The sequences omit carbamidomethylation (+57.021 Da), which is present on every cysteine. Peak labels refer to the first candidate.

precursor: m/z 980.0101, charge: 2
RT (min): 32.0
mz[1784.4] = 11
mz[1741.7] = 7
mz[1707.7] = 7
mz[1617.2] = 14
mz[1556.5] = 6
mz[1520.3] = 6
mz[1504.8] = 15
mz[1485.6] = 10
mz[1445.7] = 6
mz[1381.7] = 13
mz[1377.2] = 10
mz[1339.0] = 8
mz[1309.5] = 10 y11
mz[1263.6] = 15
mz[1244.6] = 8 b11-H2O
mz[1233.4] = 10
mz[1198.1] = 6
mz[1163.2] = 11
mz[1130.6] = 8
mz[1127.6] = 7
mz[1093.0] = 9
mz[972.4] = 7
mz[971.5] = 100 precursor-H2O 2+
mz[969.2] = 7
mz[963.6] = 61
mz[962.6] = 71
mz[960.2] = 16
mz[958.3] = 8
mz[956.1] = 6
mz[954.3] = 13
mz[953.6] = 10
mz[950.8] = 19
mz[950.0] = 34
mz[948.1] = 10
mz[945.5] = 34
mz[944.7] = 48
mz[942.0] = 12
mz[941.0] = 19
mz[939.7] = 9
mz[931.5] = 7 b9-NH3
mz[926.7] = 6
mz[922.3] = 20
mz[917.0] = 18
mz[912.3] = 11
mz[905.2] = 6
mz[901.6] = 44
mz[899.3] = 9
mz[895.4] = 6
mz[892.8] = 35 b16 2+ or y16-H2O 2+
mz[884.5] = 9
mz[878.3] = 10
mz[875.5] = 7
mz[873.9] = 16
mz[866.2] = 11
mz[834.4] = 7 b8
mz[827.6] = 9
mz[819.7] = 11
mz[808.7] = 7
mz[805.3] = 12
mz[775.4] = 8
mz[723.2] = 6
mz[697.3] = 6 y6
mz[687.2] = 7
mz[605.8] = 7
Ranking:
1) RGEHVALANWQNHASLR, 65%
Measured neutral mass: 1958.006 Da

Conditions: The sample comes from Homo sapiens. Experimental condition: material: cultured cells; health: colorectal cancer; mixed cell lines: SW480 (non-metastatic) and SW620 (metastatic). Proteolytic enzyme: trypsin. What were the spectra measured on? LTQ Orbitrap Velos. Fragments were measured at unit resolution, so match them within 0.5 m/z.